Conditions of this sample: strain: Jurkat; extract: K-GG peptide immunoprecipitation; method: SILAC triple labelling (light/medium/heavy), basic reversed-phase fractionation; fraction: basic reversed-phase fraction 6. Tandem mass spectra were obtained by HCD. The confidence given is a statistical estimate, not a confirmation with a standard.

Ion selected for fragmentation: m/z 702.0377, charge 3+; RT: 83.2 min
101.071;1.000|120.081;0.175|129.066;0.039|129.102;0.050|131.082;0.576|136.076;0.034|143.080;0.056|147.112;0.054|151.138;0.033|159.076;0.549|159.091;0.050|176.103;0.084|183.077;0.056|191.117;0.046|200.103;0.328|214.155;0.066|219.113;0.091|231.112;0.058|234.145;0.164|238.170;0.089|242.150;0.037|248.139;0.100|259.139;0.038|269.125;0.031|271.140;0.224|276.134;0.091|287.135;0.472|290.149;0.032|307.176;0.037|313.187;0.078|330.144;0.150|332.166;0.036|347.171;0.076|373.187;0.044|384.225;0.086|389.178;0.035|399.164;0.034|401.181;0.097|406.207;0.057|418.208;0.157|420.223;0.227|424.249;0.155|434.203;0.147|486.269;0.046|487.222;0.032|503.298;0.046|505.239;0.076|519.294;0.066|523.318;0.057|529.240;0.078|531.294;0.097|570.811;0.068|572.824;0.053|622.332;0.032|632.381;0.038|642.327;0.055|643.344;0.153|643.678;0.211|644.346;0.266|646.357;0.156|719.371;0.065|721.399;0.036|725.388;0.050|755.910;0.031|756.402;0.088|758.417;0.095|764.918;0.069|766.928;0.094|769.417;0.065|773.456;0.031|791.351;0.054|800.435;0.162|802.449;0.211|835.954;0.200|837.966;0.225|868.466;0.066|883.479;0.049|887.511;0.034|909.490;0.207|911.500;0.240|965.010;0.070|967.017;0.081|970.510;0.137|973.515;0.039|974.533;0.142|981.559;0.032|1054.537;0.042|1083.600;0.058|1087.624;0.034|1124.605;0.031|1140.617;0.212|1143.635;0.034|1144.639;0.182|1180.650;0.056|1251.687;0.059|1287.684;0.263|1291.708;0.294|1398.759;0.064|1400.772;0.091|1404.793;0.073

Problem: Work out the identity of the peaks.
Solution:
y1 147.112
y2 234.145
y3 420.223
y4 519.294
y5 632.381
y7 883.479
y8 970.510
y9 1083.600
y10 1140.617
y10(2+) 570.811
y11 1287.684
y11(2+) 644.346
y12 1400.772
y13(2+) 764.918
y14(2+) 800.435
y15(2+) 835.954
y16(2+) 909.490
y17(2+) 973.515
b2 159.076
b3 287.135
b4 434.203
b5 505.239
y1-H2O 129.102
y13-H2O(2+) 755.910
y13-NH3(2+) 756.402
y17-NH3(2+) 965.010
b3-H2O 269.125
a2 131.082
a3 259.139
a4 406.207
internal AA 143.080
internal FA-CO 191.117
internal AQ 200.103
internal QI-CO 214.155
internal FA 219.113
internal QI 242.150
internal QF-CO 248.139
internal AAQ 271.140
internal QF 276.134
internal FAA 290.149
internal AQI 313.187
internal AQF 347.171
internal VWS 373.187
internal AAQI 384.225
internal AQFA 418.208
internal LVWS 486.269
immonium Q 101.071
immonium F 120.081
immonium W 159.091

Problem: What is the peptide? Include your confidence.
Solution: SAQFAAQIFGLSNHLVWSK
Estimated confidence: 99%

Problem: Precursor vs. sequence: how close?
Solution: The error is +0.5 ppm relative to the theoretical m/z of 702.0373.